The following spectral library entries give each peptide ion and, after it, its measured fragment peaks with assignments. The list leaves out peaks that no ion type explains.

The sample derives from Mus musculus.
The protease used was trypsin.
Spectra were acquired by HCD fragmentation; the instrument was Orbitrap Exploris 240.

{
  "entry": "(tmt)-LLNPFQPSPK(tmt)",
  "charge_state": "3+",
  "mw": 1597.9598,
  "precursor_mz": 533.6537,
  "ions": [[120.079, 2, "immonium F"], [157.095, 6, "internal PS-CO"], [167.079, 1, "internal PS-H2O"], [185.089, 4, "internal PS"], [217.130, 7, "internal PF-CO"], [230.166, 11, "tag ion"], [237.164, 6, "y2++"], [245.125, 2, "internal PF"], [315.254, 3, "a1"], [343.249, 11, "b1"], [373.181, 2, "internal PFQ"], [376.270, 10, "y1"], [384.228, 2, "y5-H2O++"], [428.336, 2, "a2"], [456.331, 18, "b2"], [473.321, 43, "y2"], [542.342, 2, "y3-H2O"], [542.377, 6, "a3"], [560.352, 11, "y3"], [570.372, 100, "b3"], [639.392, 1, "y4-H2O"], [657.403, 31, "y4"], [667.423, 4, "b4"], [767.447, 1, "y5-H2O"], [768.432, 6, "y5-NH3"], [786.494, 7, "a5"], [814.489, 7, "b5"], [914.549, 2, "a6"], [942.544, 2, "b6"]]
}
P(correct): 0.99

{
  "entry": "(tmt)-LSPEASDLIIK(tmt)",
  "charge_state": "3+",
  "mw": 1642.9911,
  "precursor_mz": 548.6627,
  "ions": [[203.063, 2, "internal SD"], [230.166, 16, "tag ion"], [256.089, 3, "internal ASD-H2O"], [274.099, 3, "internal ASD"], [315.254, 5, "a1"], [343.249, 15, "b1"], [376.270, 49, "y1"], [385.164, 3, "internal SPEA"], [402.285, 3, "a2"], [412.270, 7, "b2-H2O"], [430.280, 34, "b2"], [489.352, 100, "y2"], [500.191, 3, "internal PEASD"], [602.434, 31, "y3"], [628.377, 6, "a4"], [656.371, 51, "b4"], [699.413, 14, "a5"], [715.516, 4, "y4"], [727.407, 14, "b5"], [796.424, 4, "b6-H2O"], [814.439, 6, "b6"], [911.450, 3, "b7-H2O"], [929.461, 92, "b7"], [1014.548, 4, "a8"], [1042.544, 12, "b8"]]
}
P(correct): 0.99

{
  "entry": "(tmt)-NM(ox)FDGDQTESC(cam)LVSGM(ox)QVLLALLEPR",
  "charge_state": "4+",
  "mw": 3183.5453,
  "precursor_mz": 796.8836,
  "ions": [[120.079, 22, "immonium F"], [255.141, 18, "y2-NH3"], [272.167, 100, "y2"], [420.149, 19, "internal SGM(ox)Q"], [491.242, 23, "b2"], [514.289, 24, "y4"], [627.373, 28, "y5"], [638.305, 17, "b3"], [689.333, 31, "b4-CH4SO"], [698.407, 85, "y6"], [753.333, 36, "b4"], [810.355, 28, "b5"], [811.489, 44, "y7"], [924.571, 95, "y8"], [925.380, 35, "b6"], [1053.433, 45, "b7"], [1151.698, 18, "y10"]]
}
P(correct): 0.99

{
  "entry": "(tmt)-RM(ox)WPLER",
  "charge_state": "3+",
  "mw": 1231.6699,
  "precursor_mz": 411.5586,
  "ions": [[112.085, 12, "immonium R-NH3"], [158.090, 8, "y1-NH3"], [159.089, 40, "immonium W"], [175.116, 54, "y1"], [193.636, 20, "b1++"], [230.166, 9, "tag ion"], [257.649, 12, "y4++"], [287.131, 5, "y2-NH3"], [304.157, 10, "y2"], [340.182, 4, "internal PLE"], [390.225, 100, "p-CH4SO+++"], [417.239, 24, "y3"], [469.302, 4, "b2-CH4SO"], [497.263, 11, "y4-NH3"], [514.290, 73, "y4"], [516.272, 4, "b2-NH3"], [683.340, 9, "y5-NH3"], [700.366, 14, "y5"], [783.402, 11, "y6-CH4SO"]]
}
P(correct): 0.99

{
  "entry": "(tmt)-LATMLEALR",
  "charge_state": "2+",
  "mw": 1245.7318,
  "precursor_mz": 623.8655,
  "ions": [[112.085, 8, "immonium R-NH3"], [157.131, 10, "internal AL-CO"], [158.090, 18, "y1-NH3"], [175.116, 100, "y1"], [185.125, 13, "internal AL"], [230.166, 79, "tag ion"], [243.130, 8, "internal LE"], [271.172, 15, "y2-NH3"], [288.199, 7, "y2"], [314.166, 9, "internal LEA"], [315.254, 28, "a1"], [342.208, 11, "y3-NH3"], [343.249, 33, "b1"], [359.234, 32, "y3"], [386.290, 8, "a2"], [414.285, 41, "b2"], [417.211, 5, "internal ATML"], [497.320, 8, "b3-H2O"], [515.331, 43, "b3"], [601.356, 10, "y5"], [614.859, 6, "p-H2O++"], [618.376, 8, "a4"], [628.358, 9, "b4-H2O"], [646.370, 92, "b4"], [731.457, 5, "a5"], [732.394, 10, "y6"], [759.451, 63, "b5"], [833.442, 23, "y7"], [860.497, 10, "a6"], [888.492, 81, "b6"], [904.477, 60, "y8"], [931.531, 4, "a7"], [959.526, 38, "b7"]]
}
P(correct): 0.99

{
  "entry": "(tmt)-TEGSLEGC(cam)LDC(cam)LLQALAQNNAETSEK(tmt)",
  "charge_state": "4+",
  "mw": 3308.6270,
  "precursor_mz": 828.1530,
  "ions": [[133.041, 40, "immonium C(cam)"], [185.126, 8, "internal AL"], [200.100, 21, "internal QA"], [218.056, 15, "internal GC(cam)"], [229.089, 11, "internal NN"], [230.166, 24, "tag ion"], [242.146, 13, "internal LQ"], [243.105, 8, "internal QN"], [246.123, 16, "internal C(cam)L-CO"], [274.118, 13, "internal C(cam)L"], [276.060, 13, "internal DC(cam)"], [313.182, 28, "internal LQA"], [347.097, 12, "internal EGC(cam)"], [376.270, 52, "y1"], [389.143, 25, "internal C(cam)LD"], [426.266, 7, "internal LLQA"], [428.181, 8, "internal AQNN"], [446.164, 14, "internal GC(cam)LD"], [460.254, 11, "b2"], [502.224, 9, "internal LDC(cam)L"], [505.311, 48, "y2"], [576.310, 7, "a4"], [586.295, 9, "b4-H2O"], [592.341, 81, "y3"], [604.305, 51, "b4"], [675.373, 7, "y4-H2O"], [689.393, 7, "a5"], [693.387, 100, "y4"], [699.377, 11, "b5-H2O"], [717.386, 64, "b5"], [804.416, 13, "y5-H2O"], [818.434, 8, "a6"], [822.425, 57, "y5"], [846.427, 100, "b6"], [875.453, 7, "y6-H2O"], [885.436, 7, "b7-H2O"], [893.464, 30, "y6"], [903.448, 55, "b7"], [1007.505, 12, "y7"], [1035.480, 12, "a8"], [1063.475, 63, "b8"], [1121.544, 21, "y8"], [1176.557, 16, "b9"], [1232.581, 7, "y20++"], [1291.584, 29, "b10"], [1451.606, 17, "b11"], [1564.687, 7, "b12"]]
}
P(correct): 0.99